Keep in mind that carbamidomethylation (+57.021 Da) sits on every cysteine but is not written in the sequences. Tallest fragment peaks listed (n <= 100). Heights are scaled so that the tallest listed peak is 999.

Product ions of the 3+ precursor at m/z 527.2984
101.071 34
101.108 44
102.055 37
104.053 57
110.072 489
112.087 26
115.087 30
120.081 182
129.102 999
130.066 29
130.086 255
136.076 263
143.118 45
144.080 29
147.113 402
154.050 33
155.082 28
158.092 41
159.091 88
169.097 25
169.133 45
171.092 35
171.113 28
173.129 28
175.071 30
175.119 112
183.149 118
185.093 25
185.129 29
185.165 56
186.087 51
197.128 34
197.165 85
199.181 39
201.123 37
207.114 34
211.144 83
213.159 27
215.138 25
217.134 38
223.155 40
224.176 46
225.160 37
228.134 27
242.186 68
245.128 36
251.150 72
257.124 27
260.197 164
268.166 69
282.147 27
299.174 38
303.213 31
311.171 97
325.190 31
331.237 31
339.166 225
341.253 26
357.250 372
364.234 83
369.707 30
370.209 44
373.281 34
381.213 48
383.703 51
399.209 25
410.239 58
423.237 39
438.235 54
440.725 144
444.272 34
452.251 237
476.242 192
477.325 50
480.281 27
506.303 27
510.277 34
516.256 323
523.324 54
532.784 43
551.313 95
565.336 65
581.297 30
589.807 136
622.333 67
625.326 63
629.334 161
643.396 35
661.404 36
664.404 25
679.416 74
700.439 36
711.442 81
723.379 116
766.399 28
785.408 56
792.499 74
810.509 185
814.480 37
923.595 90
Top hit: RFPDLHNAINAAIK - 0.90
Formula: C71H114N22O19 | Theoretical neutral mass: 1578.8631 Da | Precursor mass error: +6.5 ppm | Cleavages seen: 9 of 13 | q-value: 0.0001 | Source protein: Cell division cycle protein 123 (NCU06497, Q7RYH8) | Observed mass: 1578.873 Da | Order taken from the database: R1-D4, L5-H6
Peak annotations:
129.102: y1-H2O
110.072: immonium H
147.113: y1
516.256: b4
130.086: y1-NH3
476.242: b8++
120.081: immonium F
260.197: y2
440.725: b7++
589.807: b10++
242.186: y2-H2O
625.326: b11++
383.703: b6++
101.108: immonium K
370.209: int(AINA)
532.784: b9++
299.174: int(NAI)
814.480: y8
700.439: y7
331.237: y3
581.297: b10-NH3++
144.080: b2-NH3++
766.399: b6
257.124: int(NAA)
112.087: immonium R-NH3

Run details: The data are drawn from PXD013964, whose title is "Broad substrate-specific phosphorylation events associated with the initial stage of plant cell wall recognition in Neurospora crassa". Source species: Neurospora crassa. Sample details: strain: FGSC 2489; genotype: wild type; medium: Vogel's salts, pre-grown on 2% sucrose; treatment: glucomannodextrins; dose: 2 mM; time: 2 minute. Proteins were digested with trypsin. MS instrument: Q Exactive.